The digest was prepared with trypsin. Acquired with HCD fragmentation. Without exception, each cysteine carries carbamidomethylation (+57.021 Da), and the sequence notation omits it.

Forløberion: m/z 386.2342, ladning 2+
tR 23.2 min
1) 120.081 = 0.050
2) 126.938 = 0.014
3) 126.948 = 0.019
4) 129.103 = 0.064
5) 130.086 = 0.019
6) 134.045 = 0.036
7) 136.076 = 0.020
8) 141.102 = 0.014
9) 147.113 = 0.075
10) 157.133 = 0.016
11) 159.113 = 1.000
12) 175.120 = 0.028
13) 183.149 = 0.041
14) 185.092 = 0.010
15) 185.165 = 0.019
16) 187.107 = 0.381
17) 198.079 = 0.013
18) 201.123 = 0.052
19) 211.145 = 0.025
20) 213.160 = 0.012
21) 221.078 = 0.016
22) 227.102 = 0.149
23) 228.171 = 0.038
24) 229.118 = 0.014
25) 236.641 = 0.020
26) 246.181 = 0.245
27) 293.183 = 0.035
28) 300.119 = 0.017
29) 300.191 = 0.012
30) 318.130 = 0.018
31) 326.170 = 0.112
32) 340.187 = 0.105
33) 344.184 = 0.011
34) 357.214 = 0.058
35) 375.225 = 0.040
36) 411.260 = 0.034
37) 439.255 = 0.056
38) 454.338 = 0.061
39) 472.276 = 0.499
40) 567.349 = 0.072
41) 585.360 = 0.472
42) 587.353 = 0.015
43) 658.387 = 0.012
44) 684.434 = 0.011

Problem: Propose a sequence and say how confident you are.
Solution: SVLPEVK (98%)

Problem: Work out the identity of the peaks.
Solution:
y1-H2O: 129.103
y1-NH3: 130.086
y1: 147.113
a2: 159.113
int LP-CO: 183.149
int VL-CO: 185.165
b2: 187.107
int EV-CO: 201.123
int LP: 211.145
int VL: 213.160
int PE: 227.102
y2-H2O: 228.171
int EV: 229.118
y4++: 236.641
y2: 246.181
y5++: 293.183
b3: 300.191
int PEV: 326.170
int LPE: 340.187
y3-H2O: 357.214
y3: 375.225
int VLPE: 439.255
y4: 472.276
y5-H2O: 567.349
y5: 585.360
y6: 684.434

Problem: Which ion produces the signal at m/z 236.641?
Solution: At m/z 236.641: y4++, corresponding to the last 4 residues (PEVK), charge 2+.

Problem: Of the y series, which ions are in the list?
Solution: y1, y2, y3, y4, y5 and y6.